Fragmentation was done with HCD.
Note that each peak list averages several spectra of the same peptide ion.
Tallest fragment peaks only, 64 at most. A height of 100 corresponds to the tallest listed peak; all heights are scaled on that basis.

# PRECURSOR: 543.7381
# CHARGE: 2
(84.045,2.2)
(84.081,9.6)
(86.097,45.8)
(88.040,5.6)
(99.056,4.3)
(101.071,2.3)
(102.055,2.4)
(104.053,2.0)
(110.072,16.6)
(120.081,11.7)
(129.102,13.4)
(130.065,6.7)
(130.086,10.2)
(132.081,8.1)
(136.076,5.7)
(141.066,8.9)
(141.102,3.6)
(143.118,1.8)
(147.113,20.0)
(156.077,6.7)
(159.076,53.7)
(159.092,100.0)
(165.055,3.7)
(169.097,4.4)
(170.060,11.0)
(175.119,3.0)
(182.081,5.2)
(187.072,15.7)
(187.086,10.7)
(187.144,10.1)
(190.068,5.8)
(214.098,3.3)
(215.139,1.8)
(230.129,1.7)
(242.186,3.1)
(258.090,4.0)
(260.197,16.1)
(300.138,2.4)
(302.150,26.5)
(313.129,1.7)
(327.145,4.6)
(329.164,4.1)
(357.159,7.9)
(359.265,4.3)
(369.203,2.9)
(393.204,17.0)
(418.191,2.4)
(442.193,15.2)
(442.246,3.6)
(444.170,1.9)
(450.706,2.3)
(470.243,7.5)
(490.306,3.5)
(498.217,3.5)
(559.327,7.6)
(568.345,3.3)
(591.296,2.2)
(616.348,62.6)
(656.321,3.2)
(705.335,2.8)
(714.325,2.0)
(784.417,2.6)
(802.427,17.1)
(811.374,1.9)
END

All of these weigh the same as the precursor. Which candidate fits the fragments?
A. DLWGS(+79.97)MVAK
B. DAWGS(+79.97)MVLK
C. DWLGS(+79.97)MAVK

The answer is DAWGS(+79.97)MVLK, option B. A count of matched b and y ions gives 1 for A, 7 for B and 1 for C.

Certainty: near certain
Fragment ions:
147.113 y1
260.197 y2
359.265 y3
490.306 y4
714.325 y6
450.706 y7²⁺
187.072 b2
129.102 y1-H2O
130.086 y1-NH3
242.186 y2-H2O
559.327 y5-H3PO4
616.348 y6-H3PO4
802.427 y7-H3PO4
442.193 y7-NH3²⁺
88.040 a1
159.076 a2
84.081 immonium K-NH3
86.097 immonium L/I
104.053 immonium M
159.092 immonium W